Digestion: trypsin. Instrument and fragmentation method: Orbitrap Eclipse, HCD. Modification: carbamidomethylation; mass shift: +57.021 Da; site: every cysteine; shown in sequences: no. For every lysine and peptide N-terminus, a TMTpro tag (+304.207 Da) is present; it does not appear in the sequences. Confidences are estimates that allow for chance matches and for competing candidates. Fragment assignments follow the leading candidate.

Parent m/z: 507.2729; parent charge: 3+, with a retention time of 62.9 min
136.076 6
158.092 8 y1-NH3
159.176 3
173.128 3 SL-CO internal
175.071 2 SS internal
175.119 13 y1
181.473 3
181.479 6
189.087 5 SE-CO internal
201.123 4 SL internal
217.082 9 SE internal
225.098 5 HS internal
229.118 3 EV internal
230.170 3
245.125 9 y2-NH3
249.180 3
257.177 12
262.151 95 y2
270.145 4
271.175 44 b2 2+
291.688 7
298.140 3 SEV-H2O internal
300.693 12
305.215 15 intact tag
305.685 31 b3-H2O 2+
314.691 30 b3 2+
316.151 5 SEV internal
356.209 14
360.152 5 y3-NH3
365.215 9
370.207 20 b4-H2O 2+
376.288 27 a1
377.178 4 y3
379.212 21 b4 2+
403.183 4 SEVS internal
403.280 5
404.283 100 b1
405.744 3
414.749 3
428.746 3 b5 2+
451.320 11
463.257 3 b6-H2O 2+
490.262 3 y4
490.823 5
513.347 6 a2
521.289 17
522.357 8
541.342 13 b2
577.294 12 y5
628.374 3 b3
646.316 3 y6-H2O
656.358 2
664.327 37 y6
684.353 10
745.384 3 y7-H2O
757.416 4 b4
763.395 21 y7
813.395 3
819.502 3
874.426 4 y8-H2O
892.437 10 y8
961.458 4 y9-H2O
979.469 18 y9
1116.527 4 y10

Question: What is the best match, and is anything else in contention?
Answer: VHSEVSSLDSR
ID confidence: 0.99
Lower-ranked matches: n/a

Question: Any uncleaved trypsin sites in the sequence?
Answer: None.